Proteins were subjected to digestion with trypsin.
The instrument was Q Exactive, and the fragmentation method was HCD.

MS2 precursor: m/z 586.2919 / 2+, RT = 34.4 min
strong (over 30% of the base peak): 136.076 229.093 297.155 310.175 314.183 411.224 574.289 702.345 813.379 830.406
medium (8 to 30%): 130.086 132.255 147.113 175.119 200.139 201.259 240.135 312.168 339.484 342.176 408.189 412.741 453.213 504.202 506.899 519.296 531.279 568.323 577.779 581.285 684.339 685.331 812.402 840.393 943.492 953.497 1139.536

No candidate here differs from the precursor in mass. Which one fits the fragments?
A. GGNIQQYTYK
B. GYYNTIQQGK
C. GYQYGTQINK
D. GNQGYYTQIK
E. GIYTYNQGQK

A, that is, GGNIQQYTYK.

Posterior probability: 0.99
Assigned peaks: y1-NH3+ at 130.086, Imm-Y at 136.076, y1+ at 147.113, b3+ at 229.093, y2+ at 310.175, a4+ at 314.183, b4+ at 342.176, y3+ at 411.224, b5-NH3+ at 453.213, y4+ at 574.289, precursor-NH3++ at 577.779, y5-H2O+ at 684.339, y5+ at 702.345, y6-H2O+ at 812.402, y6-NH3+ at 813.379, y6+ at 830.406, y7+ at 943.492